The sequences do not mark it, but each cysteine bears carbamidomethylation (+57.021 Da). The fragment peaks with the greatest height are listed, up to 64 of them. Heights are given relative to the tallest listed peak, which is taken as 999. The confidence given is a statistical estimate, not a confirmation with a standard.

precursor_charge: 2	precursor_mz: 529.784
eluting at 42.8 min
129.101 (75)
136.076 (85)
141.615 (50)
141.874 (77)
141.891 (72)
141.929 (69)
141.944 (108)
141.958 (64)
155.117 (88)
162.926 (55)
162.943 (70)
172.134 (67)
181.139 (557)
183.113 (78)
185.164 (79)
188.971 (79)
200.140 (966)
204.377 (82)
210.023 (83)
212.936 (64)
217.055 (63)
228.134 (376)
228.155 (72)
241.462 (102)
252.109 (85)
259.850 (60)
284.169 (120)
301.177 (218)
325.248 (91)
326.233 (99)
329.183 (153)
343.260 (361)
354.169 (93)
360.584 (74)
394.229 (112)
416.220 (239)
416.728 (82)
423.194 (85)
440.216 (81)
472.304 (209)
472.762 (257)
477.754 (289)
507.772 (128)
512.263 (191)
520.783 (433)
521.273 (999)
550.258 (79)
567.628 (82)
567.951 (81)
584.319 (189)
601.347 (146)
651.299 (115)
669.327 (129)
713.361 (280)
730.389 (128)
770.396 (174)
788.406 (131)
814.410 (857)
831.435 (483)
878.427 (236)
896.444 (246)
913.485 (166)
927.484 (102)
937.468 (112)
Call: NLTEEER(+6.02)R(+6.02) [very high, 99%]
Modifications: a heavy SILAC label on R7 and a heavy SILAC label on R8
Protein: Microfibrillar-associated protein 1 (MFAP1, P55081)
Organism: Homo sapiens
Residues the ladder does not order: none
Explained peaks:
129.101 (75) "n/a"
136.076 (85) "n/a"
141.615 (50) "n/a"
141.874 (77) "n/a"
141.891 (72) "n/a"
141.929 (69) "n/a"
141.944 (108) "n/a"
141.958 (64) "n/a"
155.117 (88) "n/a"
162.926 (55) "n/a"
162.943 (70) "n/a"
172.134 (67) "n/a"
181.139 (557) "y1"
183.113 (78) "n/a"
185.164 (79) "n/a"
188.971 (79) "n/a"
200.140 (966) "a2"
204.377 (82) "n/a"
210.023 (83) "n/a"
212.936 (64) "n/a"
217.055 (63) "n/a"
228.134 (376) "b2"
228.155 (72) "n/a"
241.462 (102) "n/a"
252.109 (85) "n/a"
259.850 (60) "n/a"
284.169 (120) "n/a"
301.177 (218) "y4++"
325.248 (91) "y2-H2O"
326.233 (99) "y2-NH3"
329.183 (153) "b3"
343.260 (361) "y2"
354.169 (93) "n/a"
360.584 (74) "n/a"
394.229 (112) "n/a"
416.220 (239) "y6++"
416.728 (82) "n/a"
423.194 (85) "n/a"
440.216 (81) "b4-H2O"
472.304 (209) "y3"
472.762 (257) "y7++"
477.754 (289) "n/a"
507.772 (128) "n/a"
512.263 (191) "n/a"
520.783 (433) "precursor-H2O++"
521.273 (999) "precursor-NH3++"
550.258 (79) "internal-EEER(+6.02)"
567.628 (82) "n/a"
567.951 (81) "n/a"
584.319 (189) "y4-NH3"
601.347 (146) "y4"
651.299 (115) "n/a"
669.327 (129) "n/a"
713.361 (280) "y5-NH3"
730.389 (128) "y5"
770.396 (174) "n/a"
788.406 (131) "n/a"
814.410 (857) "y6-NH3"
831.435 (483) "y6"
878.427 (236) "b7"
896.444 (246) "n/a"
913.485 (166) "n/a"
927.484 (102) "n/a"
937.468 (112) "n/a"

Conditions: Source species: Homo sapiens. Sample conditions: strain: HEK293T; material: cells; extract: FLAG pull-down of PP7-tagged RNA. The digest was prepared with trypsin. Recorded with HCD fragmentation (instrument: Orbitrap Fusion).